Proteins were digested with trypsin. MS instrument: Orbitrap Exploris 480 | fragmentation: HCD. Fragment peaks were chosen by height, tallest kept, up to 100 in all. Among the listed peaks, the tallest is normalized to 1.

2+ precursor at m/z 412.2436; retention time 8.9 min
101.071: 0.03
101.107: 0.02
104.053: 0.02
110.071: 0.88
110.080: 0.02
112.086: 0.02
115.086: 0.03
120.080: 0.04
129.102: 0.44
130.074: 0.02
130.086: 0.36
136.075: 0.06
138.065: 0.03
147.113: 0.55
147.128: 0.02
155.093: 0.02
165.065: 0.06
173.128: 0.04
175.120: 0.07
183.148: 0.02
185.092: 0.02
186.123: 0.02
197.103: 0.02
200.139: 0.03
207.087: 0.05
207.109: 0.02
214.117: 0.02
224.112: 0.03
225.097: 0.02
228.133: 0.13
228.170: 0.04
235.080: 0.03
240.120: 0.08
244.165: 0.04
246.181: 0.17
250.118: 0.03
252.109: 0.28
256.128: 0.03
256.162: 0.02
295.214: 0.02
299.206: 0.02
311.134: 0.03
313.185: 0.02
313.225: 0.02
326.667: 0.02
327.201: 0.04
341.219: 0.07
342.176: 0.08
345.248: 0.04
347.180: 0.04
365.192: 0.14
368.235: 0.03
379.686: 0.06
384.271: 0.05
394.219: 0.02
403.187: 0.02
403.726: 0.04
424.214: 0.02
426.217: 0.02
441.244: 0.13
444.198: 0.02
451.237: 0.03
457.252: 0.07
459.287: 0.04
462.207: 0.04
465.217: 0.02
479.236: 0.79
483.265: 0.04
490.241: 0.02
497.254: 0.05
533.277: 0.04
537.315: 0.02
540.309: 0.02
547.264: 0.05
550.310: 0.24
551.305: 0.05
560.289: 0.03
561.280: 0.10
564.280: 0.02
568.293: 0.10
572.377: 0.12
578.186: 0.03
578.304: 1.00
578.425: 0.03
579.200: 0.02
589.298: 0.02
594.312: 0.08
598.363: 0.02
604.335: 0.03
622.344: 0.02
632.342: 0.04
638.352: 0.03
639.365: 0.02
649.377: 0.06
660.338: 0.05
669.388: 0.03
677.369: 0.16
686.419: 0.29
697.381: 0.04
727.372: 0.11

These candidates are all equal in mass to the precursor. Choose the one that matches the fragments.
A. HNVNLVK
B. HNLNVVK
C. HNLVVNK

The peptide is HNLNVVK (B). Ion matches (b and y): 8 for A, 12 for B and 7 for C.

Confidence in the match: 99%
Fragment assignments: {"101.107": "K immonium", "110.071": "H immonium", "129.102": "y1-H2O", "130.086": "y1-NH3", "147.113": "y1", "186.123": "int(NV-CO)", "200.139": "int(NL-CO)", "214.117": "int(NV)", "224.112": "a2", "228.133": "int(NL)", "228.170": "y2-H2O", "235.080": "b2-NH3", "240.120": "b4++", "246.181": "y2", "252.109": "b2", "313.185": "int(NVV)", "327.201": "int(LNV)", "342.176": "int(NLN)", "345.248": "y3", "347.180": "b3-H2O", "365.192": "b3", "403.726": "p-NH3++", "441.244": "int(NLNV)", "451.237": "a4", "459.287": "y4", "462.207": "b4-NH3", "479.236": "b4", "550.310": "a5", "560.289": "b5-H2O", "561.280": "b5-NH3", "572.377": "y5", "578.304": "b5", "649.377": "a6", "660.338": "b6-NH3", "669.388": "y6-NH3", "677.369": "b6", "686.419": "y6"}